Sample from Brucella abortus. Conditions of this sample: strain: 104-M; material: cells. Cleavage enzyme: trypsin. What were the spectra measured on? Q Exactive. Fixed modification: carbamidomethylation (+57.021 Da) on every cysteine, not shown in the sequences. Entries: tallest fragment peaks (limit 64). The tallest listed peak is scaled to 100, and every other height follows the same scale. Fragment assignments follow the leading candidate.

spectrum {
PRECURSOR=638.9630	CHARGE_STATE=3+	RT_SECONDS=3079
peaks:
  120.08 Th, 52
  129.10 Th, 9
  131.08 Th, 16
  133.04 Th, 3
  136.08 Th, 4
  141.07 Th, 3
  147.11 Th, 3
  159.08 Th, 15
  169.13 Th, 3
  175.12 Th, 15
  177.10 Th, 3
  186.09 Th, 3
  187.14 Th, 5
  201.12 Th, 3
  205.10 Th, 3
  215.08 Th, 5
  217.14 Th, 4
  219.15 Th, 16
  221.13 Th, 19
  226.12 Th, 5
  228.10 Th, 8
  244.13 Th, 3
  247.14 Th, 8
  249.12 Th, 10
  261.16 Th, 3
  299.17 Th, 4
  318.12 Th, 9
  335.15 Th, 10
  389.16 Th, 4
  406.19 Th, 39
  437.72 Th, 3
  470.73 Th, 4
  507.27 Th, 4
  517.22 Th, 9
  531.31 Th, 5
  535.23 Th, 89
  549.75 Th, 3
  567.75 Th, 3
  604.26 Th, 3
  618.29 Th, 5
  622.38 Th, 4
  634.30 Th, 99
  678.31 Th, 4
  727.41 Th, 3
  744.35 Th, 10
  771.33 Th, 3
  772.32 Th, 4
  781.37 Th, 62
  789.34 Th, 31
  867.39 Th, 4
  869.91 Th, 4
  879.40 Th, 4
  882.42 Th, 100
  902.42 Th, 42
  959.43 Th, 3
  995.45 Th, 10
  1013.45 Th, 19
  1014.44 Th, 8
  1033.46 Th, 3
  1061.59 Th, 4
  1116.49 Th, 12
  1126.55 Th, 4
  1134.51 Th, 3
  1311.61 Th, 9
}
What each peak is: Imm-F 120.08 | a(2)+ 131.08 | Imm-C(cam) 133.04 | b(2)-H2O+ 141.07 | b(2)+ 159.08 | y(1)+ 175.12 | GQ internal 186.09 | FV-CO internal 219.15 | TF-CO internal 221.13 | b(3)-H2O+ 228.10 | DK internal 244.13 | FV internal 247.14 | TF internal 249.12 | GQL internal 299.17 | y(2)-NH3+ 318.12 | y(2)+ 335.15 | y(3)-NH3+ 389.16 | y(3)+ 406.19 | y(4)-H2O+ 517.22 | y(4)+ 535.23 | b(6)+ 604.26 | y(5)+ 634.30 | b(8)-H2O+ 771.33 | b(8)-NH3+ 772.32 | y(6)+ 781.37 | b(8)+ 789.34 | y(15)-H2O++ 869.91 | y(7)+ 882.42 | b(9)+ 902.42 | y(8)-H2O+ 995.45 | y(8)+ 1013.45 | b(10)+ 1033.46 | y(9)+ 1126.55 | b(11)+ 1134.51 | y(11)+ 1311.61
Sequence: GTSDDKGQLMTFVEACR (99%)
Chemical formula: C78H127N23O29S2 | Calculated mass: 1913.8611 Da | Precursor mass error: +3.1 ppm | Intensity explained: 84% | Backbone bonds with an ion: 11 of 16 | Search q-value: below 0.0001 | Protein: Peptidase, M20/M25/M40 family (BruAb1_0118, Q57FQ0) | Position in protein: 130-146 | Order not fixed by the main ion series: G1-T2, S3-K6, G7-Q8